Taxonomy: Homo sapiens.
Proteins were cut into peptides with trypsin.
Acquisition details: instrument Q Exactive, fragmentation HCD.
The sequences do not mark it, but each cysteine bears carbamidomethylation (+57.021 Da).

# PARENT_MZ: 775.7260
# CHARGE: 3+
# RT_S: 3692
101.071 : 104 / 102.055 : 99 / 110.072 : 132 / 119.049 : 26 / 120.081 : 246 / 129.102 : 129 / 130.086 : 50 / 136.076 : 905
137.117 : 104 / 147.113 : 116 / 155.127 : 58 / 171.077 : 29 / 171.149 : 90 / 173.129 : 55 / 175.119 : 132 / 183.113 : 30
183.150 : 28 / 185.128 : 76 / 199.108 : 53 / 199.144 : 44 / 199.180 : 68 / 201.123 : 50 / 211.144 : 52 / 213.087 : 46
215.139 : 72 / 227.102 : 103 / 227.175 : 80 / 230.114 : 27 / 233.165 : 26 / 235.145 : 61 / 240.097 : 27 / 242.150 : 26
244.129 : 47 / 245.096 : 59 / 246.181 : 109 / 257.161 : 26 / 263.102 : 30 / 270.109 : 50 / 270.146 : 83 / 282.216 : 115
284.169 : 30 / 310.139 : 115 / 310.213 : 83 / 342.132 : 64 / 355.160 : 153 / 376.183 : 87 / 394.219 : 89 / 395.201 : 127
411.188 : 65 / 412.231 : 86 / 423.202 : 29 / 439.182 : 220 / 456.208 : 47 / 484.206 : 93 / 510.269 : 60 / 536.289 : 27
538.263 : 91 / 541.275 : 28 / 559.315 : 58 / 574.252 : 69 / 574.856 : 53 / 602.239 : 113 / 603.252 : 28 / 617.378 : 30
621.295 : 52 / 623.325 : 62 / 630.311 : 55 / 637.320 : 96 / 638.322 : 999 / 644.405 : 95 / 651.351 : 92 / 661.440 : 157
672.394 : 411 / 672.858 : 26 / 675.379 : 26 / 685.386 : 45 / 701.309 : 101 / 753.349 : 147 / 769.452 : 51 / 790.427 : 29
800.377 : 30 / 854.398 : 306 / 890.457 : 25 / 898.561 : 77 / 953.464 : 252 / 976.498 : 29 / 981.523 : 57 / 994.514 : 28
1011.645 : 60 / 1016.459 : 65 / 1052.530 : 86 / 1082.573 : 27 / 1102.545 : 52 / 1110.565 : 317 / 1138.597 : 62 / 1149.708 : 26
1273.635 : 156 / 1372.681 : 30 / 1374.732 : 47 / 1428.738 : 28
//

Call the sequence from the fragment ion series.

From precursor m/z 775.7260 and charge 3+, the neutral mass comes to 2324.156 Da.

y ions in order from the C-terminus, measured from water plus a proton (19.018):
y1 155.127: +136.109 = K(+8.01)
y2 284.169: +129.042 = E
y3 412.231: +128.062 = Q
y4 541.275: +129.044 = E
y5 638.322: +97.047 = P
y6 753.349: +115.027 = D
y7 854.398: +101.049 = T
y8 953.464: +99.066 = V
y9 1052.530: +99.066 = V
Remaining mass between the last y ion and MH+: 1272.63 = residues left unassigned

Stepping through the b ions from the N-terminus, beginning from a proton (1.007):
b 559.315: +558.308 = residues left unassigned
b 672.394: +113.079 = L/I
b 769.452: +97.058 = P
b 981.523: +212.071 = a gap that may be D + P (this step gives no order)
b 1110.565: +129.042 = E
b 1273.635: +163.070 = Y

That gives [558.308]LP[212.071]EYVVTDPEQEK[Label:13C(6)15N(2)]; these steps do not settle the rest. L stands for leucine or isoleucine, which have the same mass.

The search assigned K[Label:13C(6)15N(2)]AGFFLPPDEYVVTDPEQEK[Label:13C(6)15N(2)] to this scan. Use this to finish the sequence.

K[Label:13C(6)15N(2)]AGFF weighs 558.305, for the gap of 558.308.
PD weighs 212.080, for the gap of 212.071.
Peptide mass: 2324.155 Da (calculated).

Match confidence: almost certain
Explained peaks: immonium Q at 101.071 | immonium E at 102.055 | immonium F at 120.081 | immonium Y at 136.076 | y1-H2O at 137.117 | y1 at 155.127 | int VV-CO at 171.149 | int VT-CO at 173.129 | int VT-H2O at 183.113 | int LP-CO at 183.150 | int PE-CO at 199.108 | int VV at 199.144 | int VT at 201.123 | int LP at 211.144 | int PD at 213.087 | int PE at 227.102 | y2 at 284.169 | int PPD at 310.139 | int PDE at 342.132 | int PEQ at 355.160 | y3-H2O at 394.219 | y3-NH3 at 395.201 | y3 at 412.231 | int AGFF at 423.202 | int PPDE at 439.182 | int PEQE at 484.206 | y4 at 541.275 | b5 at 559.315 | y5-NH3 at 621.295 | b11^2 at 637.320 | y5 at 638.322 | a6 at 644.405 | b6 at 672.394 | int PPDEYV at 701.309 | y6 at 753.349 | b7 at 769.452 | y7 at 854.398 | y8 at 953.464 | b9 at 981.523 | y9 at 1052.530 | a10 at 1082.573 | b10 at 1110.565 | b11 at 1273.635